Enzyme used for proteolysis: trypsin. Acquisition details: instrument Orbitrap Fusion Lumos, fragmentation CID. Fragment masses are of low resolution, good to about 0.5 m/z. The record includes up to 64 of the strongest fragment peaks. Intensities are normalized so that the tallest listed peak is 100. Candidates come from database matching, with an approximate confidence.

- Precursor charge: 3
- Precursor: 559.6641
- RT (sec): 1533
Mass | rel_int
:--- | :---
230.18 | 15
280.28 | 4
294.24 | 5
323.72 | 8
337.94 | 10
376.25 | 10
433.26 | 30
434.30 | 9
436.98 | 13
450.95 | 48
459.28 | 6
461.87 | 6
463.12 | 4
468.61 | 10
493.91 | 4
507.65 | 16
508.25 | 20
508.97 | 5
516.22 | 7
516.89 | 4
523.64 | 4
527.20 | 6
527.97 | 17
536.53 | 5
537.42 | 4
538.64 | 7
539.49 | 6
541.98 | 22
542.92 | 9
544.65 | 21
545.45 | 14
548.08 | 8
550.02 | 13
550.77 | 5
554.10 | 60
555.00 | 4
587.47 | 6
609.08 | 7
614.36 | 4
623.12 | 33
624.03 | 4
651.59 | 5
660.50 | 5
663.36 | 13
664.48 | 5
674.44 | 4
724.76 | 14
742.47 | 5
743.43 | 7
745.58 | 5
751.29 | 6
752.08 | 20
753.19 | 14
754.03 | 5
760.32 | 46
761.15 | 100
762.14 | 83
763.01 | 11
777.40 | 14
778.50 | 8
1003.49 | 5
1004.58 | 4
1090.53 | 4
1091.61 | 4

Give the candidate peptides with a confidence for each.
(+229.16)-K(+229.16)SPENTEGK(+229.16) [very high]

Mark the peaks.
{"y1": 376.25, "y2": 433.26, "y4": 663.36, "y5": 777.40, "y7": 1003.49, "y8": 1090.53, "b1": 587.47, "b1^2": 294.24, "b2": 674.44, "b2^2": 337.94, "b4^2": 450.95, "b5^2": 508.25, "b7^2": 623.12, "b8^2": 651.59, "a3": 743.43, "y2 M+1": 434.30, "y4 M+1": 664.48, "y5 M+1": 778.50}

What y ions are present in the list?
y1, y2, y4, y5, y7 and y8.